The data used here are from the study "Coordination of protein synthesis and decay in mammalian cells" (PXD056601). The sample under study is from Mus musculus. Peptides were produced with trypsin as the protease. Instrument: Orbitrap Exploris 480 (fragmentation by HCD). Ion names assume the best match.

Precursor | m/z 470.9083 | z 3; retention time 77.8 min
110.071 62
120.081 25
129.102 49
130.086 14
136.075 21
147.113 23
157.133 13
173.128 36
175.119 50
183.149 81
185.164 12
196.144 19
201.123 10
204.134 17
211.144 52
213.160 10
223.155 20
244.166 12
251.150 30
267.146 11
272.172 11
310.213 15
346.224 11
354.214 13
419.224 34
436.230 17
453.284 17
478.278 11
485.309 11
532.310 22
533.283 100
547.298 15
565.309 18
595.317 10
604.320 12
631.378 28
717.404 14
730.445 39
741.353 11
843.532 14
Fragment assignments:
ion	m/z
y(1)	175.119
y(3)	436.230
y(4)	533.283
y(4)++	267.146
b(2)	251.150
b(4)	478.278
b(5)	565.309
b(3)-H2O	346.224
b(5)-H2O	547.298
a(2)	223.155
Imm-H	110.071
Imm-F	120.081
Top hit: HLLNSPTDPFNR (very strong)
Modified residues: none
Calculated mass: 1409.7052 Da
Backbone bonds with an ion: 6 of 11
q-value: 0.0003
Precursor neutral mass: 1409.703 Da